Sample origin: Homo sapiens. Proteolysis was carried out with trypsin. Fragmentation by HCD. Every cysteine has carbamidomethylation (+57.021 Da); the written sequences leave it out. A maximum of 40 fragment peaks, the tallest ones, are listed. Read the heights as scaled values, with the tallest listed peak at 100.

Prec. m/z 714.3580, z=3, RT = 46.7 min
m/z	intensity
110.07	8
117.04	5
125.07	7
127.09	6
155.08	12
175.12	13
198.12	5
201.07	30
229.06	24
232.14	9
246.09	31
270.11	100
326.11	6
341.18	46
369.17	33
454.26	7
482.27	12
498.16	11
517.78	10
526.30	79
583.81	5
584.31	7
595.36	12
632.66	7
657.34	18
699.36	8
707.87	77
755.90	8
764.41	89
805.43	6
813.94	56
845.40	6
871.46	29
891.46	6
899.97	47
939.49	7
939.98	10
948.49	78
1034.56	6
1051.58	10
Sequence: MNPGDVITFDNWRLLHGR
Confidence in the match: 99%
Close rivals: none found
Formula: C95H145N29O26S; Matched intensity: 84%; Protein match: Gamma-butyrobetaine dioxygenase (BBOX1, O75936); Observed mass: 2140.052 Da; Order not shown by the fragments: M1-N2, N11-R13, L14-H16
What each peak is: [(110.07, "imm H"), (127.09, "PG-CO internal"), (155.08, "PG internal"), (175.12, "y1"), (229.06, "b2-NH3"), (232.14, "y2"), (246.09, "b2"), (270.11, "PGD internal"), (326.11, "b3-NH3"), (498.16, "b5-NH3"), (517.78, "y8-NH3^2+"), (526.30, "y8^2+"), (583.81, "y9^2+"), (584.31, "y9^2+ M+1"), (595.36, "y5"), (632.66, "y16^3+"), (657.34, "y10^2+"), (699.36, "y11-NH3^2+"), (707.87, "y11^2+"), (755.90, "y12-NH3^2+"), (764.41, "y12^2+"), (805.43, "y13-NH3^2+"), (813.94, "y13^2+"), (871.46, "y14^2+"), (891.46, "y15-NH3^2+"), (899.97, "y15^2+"), (939.49, "y16-H2O^2+"), (939.98, "y16-NH3^2+"), (948.49, "y16^2+"), (1034.56, "y8-NH3"), (1051.58, "y8")]